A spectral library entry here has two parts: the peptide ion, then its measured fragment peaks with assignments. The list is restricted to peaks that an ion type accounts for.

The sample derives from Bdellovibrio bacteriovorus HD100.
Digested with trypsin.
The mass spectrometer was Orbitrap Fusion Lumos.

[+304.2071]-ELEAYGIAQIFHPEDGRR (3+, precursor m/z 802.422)
1. (175.118;49) "y1+"
2. (305.213;12) "tag ion"
3. (388.240;51) "y3+"
4. (547.342;20) "b2+"
5. (676.383;27) "b3+"
6. (711.349;39) "y6-H2O+"
7. (712.337;30) "y6-NH3+"
8. (747.423;28) "b4+"
9. (796.417;40) "prec-H2O+++"
10. (838.951;16) "b12++"
11. (848.411;15) "y7-H2O+"
12. (865.445;20) "y15++"
13. (910.477;27) "b5+"
14. (967.502;100) "b6+"
15. (986.504;14) "y17++"
16. (995.484;20) "y8-H2O+"
17. (996.466;23) "y8-NH3+"
18. (1080.589;20) "b7+"
19. (1116.069;52) "b17++"
P(correct): 99%

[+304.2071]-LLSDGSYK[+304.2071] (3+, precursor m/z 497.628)
1. (136.075;32) "Imm-Y"
2. (203.066;4) "internal SD"
3. (260.086;2) "internal SDG"
4. (305.213;12) "tag ion"
5. (307.695;4) "y2++"
6. (390.303;7) "a1+"
7. (418.298;51) "b1+"
8. (451.319;100) "y1+"
9. (503.390;2) "a2+"
10. (531.382;33) "b2+"
11. (600.401;7) "b3-H2O+"
12. (614.383;23) "y2+"
13. (618.413;13) "b3+"
14. (701.414;3) "y3+"
15. (733.441;14) "b4+"
16. (758.433;2) "y4+"
17. (790.458;13) "b5+"
18. (849.502;5) "a6+"
19. (859.482;10) "b6-H2O+"
20. (877.485;9) "b6+"
P(correct): 99%

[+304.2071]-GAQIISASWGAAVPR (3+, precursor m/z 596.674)
1. (159.077;3) "internal SA"
2. (159.091;17) "Imm-W"
3. (175.119;4) "y1+"
4. (183.112;3) "internal IS-H2O"
5. (200.103;3) "internal AQ"
6. (201.123;2) "internal IS"
7. (246.124;2) "internal SW-CO"
8. (255.144;10) "y2-NH3+"
9. (272.171;18) "y2+"
10. (274.118;2) "internal SW"
11. (305.215;1) "tag ion"
12. (315.145;2) "internal WGA"
13. (362.235;3) "b1+"
14. (370.197;3) "y7-NH3++"
15. (371.239;7) "y3+"
16. (386.182;2) "internal WGAA"
17. (433.272;16) "b2+"
18. (442.276;9) "y4+"
19. (513.313;11) "y5+"
20. (533.336;6) "a3+"
21. (561.330;100) "b3+"
22. (570.335;56) "y6+"
23. (646.419;10) "a4+"
24. (657.387;1) "b4-NH3+"
25. (674.414;73) "b4+"
26. (756.413;22) "y7+"
27. (759.503;1) "a5+"
28. (787.498;14) "b5+"
29. (825.436;1) "y8-H2O+"
30. (843.445;27) "y8+"
31. (856.520;5) "b6-H2O+"
32. (874.534;4) "b6+"
33. (896.475;1) "y9-H2O+"
34. (914.482;12) "y9+"
35. (927.557;3) "b7-H2O+"
36. (945.566;3) "b7+"
37. (983.504;5) "y10-H2O+"
38. (1001.514;42) "y10+"
39. (1014.588;10) "b8-H2O+"
40. (1032.600;4) "b8+"
41. (1114.597;6) "y11+"
P(correct): 99%

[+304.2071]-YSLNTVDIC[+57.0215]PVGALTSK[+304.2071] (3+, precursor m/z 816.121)
1. (201.123;8) "internal SL"
2. (216.097;3) "internal NT"
3. (229.118;3) "internal DI"
4. (254.149;19) "internal PVG"
5. (258.090;3) "internal C[+57.0215]P"
6. (274.121;3) "internal IC[+57.0215]"
7. (305.214;8) "tag ion"
8. (316.149;10) "internal TVD"
9. (325.186;20) "internal PVGA"
10. (357.158;23) "internal C[+57.0215]PV"
11. (367.739;3) "y4-H2O++"
12. (389.147;4) "internal DIC[+57.0215]"
13. (451.319;44) "y1+"
14. (468.277;17) "b1+"
15. (538.351;64) "y2+"
16. (538.834;14) "y8++"
17. (555.308;20) "b2+"
18. (618.848;3) "y9++"
19. (619.351;4) "y9++ iso1"
20. (639.398;91) "y3+"
21. (650.382;5) "b3-H2O+"
22. (668.392;37) "b3+"
23. (734.471;4) "y4-H2O+"
24. (752.481;42) "y4+"
25. (782.434;46) "b4+"
26. (823.520;17) "y5+"
27. (862.530;5) "y6-H2O+"
28. (865.472;14) "b5-H2O+"
29. (880.540;48) "y6+"
30. (883.482;33) "b5+"
31. (954.558;3) "a6+"
32. (964.539;7) "b6-H2O+"
33. (979.608;7) "y7+"
34. (982.550;27) "b6+"
35. (1058.649;3) "y8-H2O+"
36. (1076.662;42) "y8+"
37. (1079.561;3) "b7-H2O+"
38. (1080.552;6) "b7-NH3+"
39. (1097.576;100) "b7+"
40. (1182.671;3) "a8+"
41. (1183.669;4) "a8+ iso1"
42. (1210.661;33) "b8+"
43. (1236.686;6) "y9+"
44. (1342.699;7) "a9+"
45. (1370.692;25) "b9+"
P(correct): 99%